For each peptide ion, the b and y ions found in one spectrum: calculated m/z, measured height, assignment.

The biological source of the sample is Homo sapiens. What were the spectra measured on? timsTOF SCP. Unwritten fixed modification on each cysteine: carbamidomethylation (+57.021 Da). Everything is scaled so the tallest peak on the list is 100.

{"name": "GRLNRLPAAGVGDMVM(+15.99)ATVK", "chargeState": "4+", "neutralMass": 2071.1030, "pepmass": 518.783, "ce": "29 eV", "data": {"246.181": [22, "y2"], "299.183": [85, "b5(2+)"], "347.229": [40, "y3"], "355.725": [41, "b6(2+)"], "398.209": [54, "y7(2+)"], "418.266": [29, "y4"], "475.288": [57, "b9(2+)"], "503.799": [53, "b10(2+)"], "553.333": [42, "b11(2+)"], "565.301": [92, "y5"], "581.844": [51, "b12(2+)"], "597.358": [34, "b5"], "639.357": [100, "b13(2+)"], "664.370": [42, "y6"], "704.878": [4, "b14(2+)"], "795.410": [43, "y7"], "910.437": [41, "y8"], "1006.590": [28, "b10"]}}

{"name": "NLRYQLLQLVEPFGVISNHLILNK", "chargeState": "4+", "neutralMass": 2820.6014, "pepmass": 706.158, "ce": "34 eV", "data": {"374.240": [60, "y3"], "394.724": [64, "b6(2+)"], "451.266": [83, "b7(2+)"], "515.296": [100, "b8(2+)"], "526.317": [49, "y9(2+)"], "604.362": [82, "y11(2+)"], "621.372": [56, "b10(2+)"], "726.422": [70, "y13(2+)"], "788.441": [42, "b6"], "901.525": [72, "b7"], "1029.584": [46, "b8"], "1051.626": [14, "y9"]}}

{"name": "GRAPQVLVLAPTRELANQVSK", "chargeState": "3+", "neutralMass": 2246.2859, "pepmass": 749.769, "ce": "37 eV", "data": {"214.130": [53, "b2"], "234.145": [37, "y2"], "333.213": [19, "y3"], "411.253": [53, "b8(2+)"], "461.272": [50, "y4"], "503.314": [100, "b10(2+)"], "510.278": [13, "b5"], "575.315": [41, "y5"], "609.347": [69, "b6"], "621.844": [68, "y11(2+)"], "680.415": [42, "b13(2+)"], "722.431": [19, "b7"], "759.436": [21, "y7"], "821.499": [46, "b8"], "836.996": [39, "b16(2+)"], "888.479": [44, "y8"], "894.018": [69, "b17(2+)"], "934.583": [33, "b9"], "958.047": [33, "b18(2+)"], "1007.581": [45, "b19(2+)"], "1017.589": [53, "y19(2+)"], "1051.097": [31, "b20(2+)"]}}

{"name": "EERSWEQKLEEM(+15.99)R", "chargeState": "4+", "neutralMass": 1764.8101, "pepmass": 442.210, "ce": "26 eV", "data": {"322.154": [46, "y2"], "411.213": [81, "y6(2+)"], "451.197": [50, "y3"], "475.242": [97, "y7(2+)"], "502.226": [38, "b4"], "580.240": [100, "y4"], "688.305": [80, "b5"], "693.324": [85, "y5"], "821.419": [47, "y6"], "1444.670": [7, "b11"]}}

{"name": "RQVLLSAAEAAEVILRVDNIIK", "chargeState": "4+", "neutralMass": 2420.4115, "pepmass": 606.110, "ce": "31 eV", "data": {"384.235": [29, "b3"], "484.780": [69, "b9(2+)"], "497.319": [33, "b4"], "610.404": [46, "b5"], "691.922": [42, "y12(2+)"], "697.436": [75, "b6"], "727.440": [43, "y13(2+)"], "768.473": [59, "b7"], "782.956": [100, "b15(2+)"], "791.962": [92, "y14(2+)"], "839.510": [29, "b8"], "1039.589": [11, "b10"], "1083.688": [47, "y9"]}}

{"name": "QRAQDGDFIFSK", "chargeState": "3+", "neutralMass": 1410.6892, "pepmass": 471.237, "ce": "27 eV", "data": {"356.204": [61, "b3"], "378.700": [100, "y6(2+)"], "381.213": [76, "y3"], "494.297": [36, "y4"], "599.290": [36, "b5"], "641.366": [67, "y5"], "756.393": [48, "y6"], "771.338": [42, "b7"], "813.414": [50, "y7"], "918.406": [56, "b8"], "928.441": [63, "y8"]}}

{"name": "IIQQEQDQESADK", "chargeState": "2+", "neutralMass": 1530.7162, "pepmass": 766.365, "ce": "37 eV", "data": {"262.140": [100, "y2"], "333.177": [65, "y3"], "420.209": [65, "y4"], "483.293": [47, "b4"], "549.251": [98, "y5"], "612.335": [56, "b5"], "792.337": [47, "y7"], "920.396": [27, "y8"], "1049.438": [70, "y9"], "1177.497": [38, "y10"], "1305.555": [15, "y11"]}}

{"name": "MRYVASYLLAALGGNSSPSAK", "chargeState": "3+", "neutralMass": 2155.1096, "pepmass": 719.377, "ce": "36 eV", "data": {"305.182": [25, "y3"], "402.235": [100, "y4"], "436.210": [49, "b7(2+)"], "489.267": [33, "y5"], "492.752": [96, "b8(2+)"], "549.294": [44, "b9(2+)"], "550.281": [25, "b4"], "576.299": [36, "y6"], "584.813": [60, "b10(2+)"], "620.331": [24, "b11(2+)"], "621.318": [29, "b5"], "676.873": [34, "b12(2+)"], "690.342": [40, "y7"], "708.350": [31, "b6"], "747.363": [43, "y8"], "804.385": [61, "y9"], "871.413": [30, "b7"], "917.469": [57, "y10"], "984.497": [31, "b8"], "988.506": [32, "y11"], "1005.509": [28, "b20(2+)"], "1059.543": [22, "y12"], "1097.581": [4, "b9"], "1168.618": [32, "b10"], "1172.627": [42, "y13"], "1239.655": [25, "b11"]}}

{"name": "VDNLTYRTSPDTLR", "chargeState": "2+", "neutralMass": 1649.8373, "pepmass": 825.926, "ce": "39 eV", "data": {"389.251": [100, "y3"], "504.278": [41, "y4"], "601.330": [24, "y5"], "789.410": [40, "y7"], "1050.521": [63, "b9"], "1262.601": [14, "b11"]}}

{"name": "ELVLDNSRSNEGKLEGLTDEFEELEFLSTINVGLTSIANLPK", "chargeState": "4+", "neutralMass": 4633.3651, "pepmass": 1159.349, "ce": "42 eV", "data": {"542.330": [42, "y5"], "655.414": [84, "y6"], "742.446": [63, "y7"], "843.493": [68, "y8"], "927.981": [100, "b17(2+)"], "1013.599": [51, "y10"], "1015.580": [47, "y19(2+)"], "1554.256": [47, "b27(2+)"], "1597.772": [67, "b28(2+)"]}}